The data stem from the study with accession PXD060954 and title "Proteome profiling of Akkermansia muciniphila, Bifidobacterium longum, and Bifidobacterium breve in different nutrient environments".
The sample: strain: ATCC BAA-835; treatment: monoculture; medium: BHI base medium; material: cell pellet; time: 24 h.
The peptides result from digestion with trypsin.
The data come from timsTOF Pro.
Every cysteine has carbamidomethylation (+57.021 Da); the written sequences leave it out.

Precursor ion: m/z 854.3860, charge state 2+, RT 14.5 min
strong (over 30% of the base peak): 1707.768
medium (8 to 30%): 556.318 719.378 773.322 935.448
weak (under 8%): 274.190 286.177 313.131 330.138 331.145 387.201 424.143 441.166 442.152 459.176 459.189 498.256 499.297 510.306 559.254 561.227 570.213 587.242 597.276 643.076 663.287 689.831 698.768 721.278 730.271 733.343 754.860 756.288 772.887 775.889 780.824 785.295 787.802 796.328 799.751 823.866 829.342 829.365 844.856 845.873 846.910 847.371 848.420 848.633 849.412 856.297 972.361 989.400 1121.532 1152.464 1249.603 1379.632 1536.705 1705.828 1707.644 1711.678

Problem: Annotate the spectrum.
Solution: 274.190 y2, 499.297 y5, 556.318 y6, 719.378 y7, 848.420 y8, 935.448 y9, 1121.532 y10, 1249.603 y11, 689.831 y12 2+, 733.343 y13 2+, 1536.705 y14, 330.138 b4, 459.189 b5, 587.242 b6, 773.322 b7, 989.400 b9, 1152.464 b10, 441.166 b5-H2O, 442.152 b5-NH3, 570.213 b6-NH3, 756.288 b7-NH3, 972.361 b9-NH3, 845.873 p-NH3 2+, 1707.768 p

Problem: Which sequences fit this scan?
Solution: GNASEQWSEYGPGAVR (99%)